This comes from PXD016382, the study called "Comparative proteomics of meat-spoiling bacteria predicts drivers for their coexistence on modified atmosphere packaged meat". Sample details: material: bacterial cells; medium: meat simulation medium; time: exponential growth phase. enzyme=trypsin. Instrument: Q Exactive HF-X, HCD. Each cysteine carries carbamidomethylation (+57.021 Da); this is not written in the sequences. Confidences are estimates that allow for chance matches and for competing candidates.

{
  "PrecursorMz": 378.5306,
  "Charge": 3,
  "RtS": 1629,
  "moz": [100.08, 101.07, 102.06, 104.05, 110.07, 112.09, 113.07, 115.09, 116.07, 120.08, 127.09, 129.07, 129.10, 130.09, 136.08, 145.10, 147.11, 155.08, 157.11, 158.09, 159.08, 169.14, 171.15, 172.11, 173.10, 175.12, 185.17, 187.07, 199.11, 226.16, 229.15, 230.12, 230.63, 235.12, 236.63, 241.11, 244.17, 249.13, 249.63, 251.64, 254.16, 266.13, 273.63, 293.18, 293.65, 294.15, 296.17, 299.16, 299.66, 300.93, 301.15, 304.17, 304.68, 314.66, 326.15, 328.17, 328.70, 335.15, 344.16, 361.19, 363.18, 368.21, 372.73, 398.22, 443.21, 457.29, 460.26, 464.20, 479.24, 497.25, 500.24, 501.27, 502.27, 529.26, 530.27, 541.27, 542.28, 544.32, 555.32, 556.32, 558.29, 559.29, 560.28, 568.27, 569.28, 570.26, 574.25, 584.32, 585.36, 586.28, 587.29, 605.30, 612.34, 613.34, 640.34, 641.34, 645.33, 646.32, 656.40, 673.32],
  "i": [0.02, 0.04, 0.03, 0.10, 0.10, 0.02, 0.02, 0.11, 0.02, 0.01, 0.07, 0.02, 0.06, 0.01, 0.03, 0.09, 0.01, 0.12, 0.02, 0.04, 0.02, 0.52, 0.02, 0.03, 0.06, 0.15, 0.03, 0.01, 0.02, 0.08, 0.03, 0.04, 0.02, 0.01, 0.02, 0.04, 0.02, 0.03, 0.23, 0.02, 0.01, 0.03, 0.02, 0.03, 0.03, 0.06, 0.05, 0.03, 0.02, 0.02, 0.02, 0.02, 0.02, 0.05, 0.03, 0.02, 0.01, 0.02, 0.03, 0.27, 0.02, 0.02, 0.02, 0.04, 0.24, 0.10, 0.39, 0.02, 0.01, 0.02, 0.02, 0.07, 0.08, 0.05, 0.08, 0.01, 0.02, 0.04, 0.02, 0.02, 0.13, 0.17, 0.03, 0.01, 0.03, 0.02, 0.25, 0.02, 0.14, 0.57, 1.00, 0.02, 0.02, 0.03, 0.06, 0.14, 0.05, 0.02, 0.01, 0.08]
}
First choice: GRNDMVVGER at M+1 (0.80)
Peak identities: 460.26 [y4], 361.19 [y3], 574.25 [b5], 443.21 [b4], 175.12 [y1], 104.05 [imm M], 673.32 [b6], 158.09 [y1-NH3], 102.06 [imm E], 344.16 [y3-NH3], 304.17 [y2], 230.63 [y4(2+)], 112.09 [imm R-NH3], 157.11 [y1-H2O], 328.17 [b3]